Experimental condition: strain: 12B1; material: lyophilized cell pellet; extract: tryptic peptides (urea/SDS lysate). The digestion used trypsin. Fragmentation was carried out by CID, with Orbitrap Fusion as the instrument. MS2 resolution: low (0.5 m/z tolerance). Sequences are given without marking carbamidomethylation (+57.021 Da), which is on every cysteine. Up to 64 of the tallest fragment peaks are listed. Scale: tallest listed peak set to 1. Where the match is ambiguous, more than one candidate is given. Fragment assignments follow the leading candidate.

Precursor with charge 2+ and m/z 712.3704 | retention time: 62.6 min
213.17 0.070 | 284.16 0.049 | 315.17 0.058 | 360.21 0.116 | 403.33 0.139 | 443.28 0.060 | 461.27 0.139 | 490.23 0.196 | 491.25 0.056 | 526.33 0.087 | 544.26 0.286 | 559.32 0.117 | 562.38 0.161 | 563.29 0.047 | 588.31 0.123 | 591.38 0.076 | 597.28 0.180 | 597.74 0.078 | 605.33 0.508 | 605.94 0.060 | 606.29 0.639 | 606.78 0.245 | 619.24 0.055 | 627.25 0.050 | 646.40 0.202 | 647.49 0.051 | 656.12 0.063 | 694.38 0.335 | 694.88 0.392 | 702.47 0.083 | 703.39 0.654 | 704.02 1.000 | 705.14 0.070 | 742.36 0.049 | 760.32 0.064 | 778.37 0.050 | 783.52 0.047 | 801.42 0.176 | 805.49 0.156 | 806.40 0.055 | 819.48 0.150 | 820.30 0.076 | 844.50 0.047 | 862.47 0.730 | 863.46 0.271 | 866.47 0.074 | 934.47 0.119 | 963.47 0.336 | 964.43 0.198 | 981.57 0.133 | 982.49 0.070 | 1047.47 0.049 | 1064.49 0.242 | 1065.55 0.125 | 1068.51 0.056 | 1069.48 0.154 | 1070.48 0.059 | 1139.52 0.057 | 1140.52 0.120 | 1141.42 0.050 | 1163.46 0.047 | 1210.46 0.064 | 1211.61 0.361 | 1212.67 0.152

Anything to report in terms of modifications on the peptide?
The answer is no.

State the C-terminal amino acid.
Lysine [K].

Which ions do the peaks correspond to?
b2 213.17, b3 360.21, y7²⁺ 403.33, b4-H2O 443.28, b4 461.27, y4 490.23, y4 13C 491.25, b5-H2O 544.26, b5 562.38, b5 13C 563.29, y5-NH3 588.31, a6 591.38, y11-H2O²⁺ 597.28, y5 605.33, y11²⁺ 606.29, b6 619.24, b7-H2O 702.47, precursor-H2O²⁺ 703.39, b8-H2O 801.42, y7 805.49, y7 13C 806.40, b8 819.48, b8 13C 820.30, y8-H2O 844.50, y8 862.47, y8 13C 863.46, b9 934.47, y9 963.47, y9 13C 964.43, y10-NH3 1047.47, y10 1064.49, y10 13C 1065.55, b11 1163.46, y11 1211.61, y11 13C 1212.67

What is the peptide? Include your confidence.
LVFTTGTVDTQNK 99%

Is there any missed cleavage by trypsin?
There are none.

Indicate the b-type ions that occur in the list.
b2, b3, b4, b5, b6, b8, b9 and b11.